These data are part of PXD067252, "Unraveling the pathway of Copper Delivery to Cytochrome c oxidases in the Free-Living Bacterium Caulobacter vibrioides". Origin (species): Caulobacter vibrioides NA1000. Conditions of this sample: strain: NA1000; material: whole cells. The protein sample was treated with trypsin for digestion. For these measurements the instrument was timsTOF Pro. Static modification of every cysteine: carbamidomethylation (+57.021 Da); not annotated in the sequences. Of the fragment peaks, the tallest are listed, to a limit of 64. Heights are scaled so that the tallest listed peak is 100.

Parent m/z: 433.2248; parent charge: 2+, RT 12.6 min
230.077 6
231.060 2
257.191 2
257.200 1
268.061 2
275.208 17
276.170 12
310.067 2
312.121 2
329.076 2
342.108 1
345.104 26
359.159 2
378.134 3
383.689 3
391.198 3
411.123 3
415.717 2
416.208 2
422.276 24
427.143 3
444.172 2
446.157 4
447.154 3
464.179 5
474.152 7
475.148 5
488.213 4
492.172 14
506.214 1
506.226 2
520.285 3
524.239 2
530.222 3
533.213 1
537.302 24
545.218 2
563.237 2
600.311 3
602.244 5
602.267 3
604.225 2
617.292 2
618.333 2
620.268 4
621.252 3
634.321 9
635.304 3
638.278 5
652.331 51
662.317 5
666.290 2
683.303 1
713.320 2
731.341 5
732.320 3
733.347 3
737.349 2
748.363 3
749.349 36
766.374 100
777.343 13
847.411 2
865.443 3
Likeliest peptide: VNDDFKK
Match probability: 99%
Alternative assignments: -
Modified residues: none | Mass error: +1.1 ppm | Explained intensity: 73% | Bonds covered: 5 of 6 | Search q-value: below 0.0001 | From protein: Probable potassium transport system protein Kup (kup, B8GXM1) | Position in protein: 572-578 | Neutral mass: 864.435 Da
Annotation: 275.208 [y2 +KK]; 422.276 [y3 +F]; 537.302 [y4 +D]; 652.331 [y5 +D]; 766.374 [y6 +N]; 383.689 [y6^2]; 444.172 [b4]; 257.200 [y2-H2O]; 634.321 [y5-H2O]; 635.304 [y5-NH3]; 748.363 [y6-H2O]; 749.349 [y6-NH3]; 312.121 [b3-NH3]; 427.143 [b4-NH3]; 865.443 [prec]; 230.077 [internal ND]; 231.060 [internal DD]; 276.170 [internal FK]; 345.104 [internal NDD]; 391.198 [internal DFK]; 492.172 [internal NDDF]; 506.226 [internal DDFK]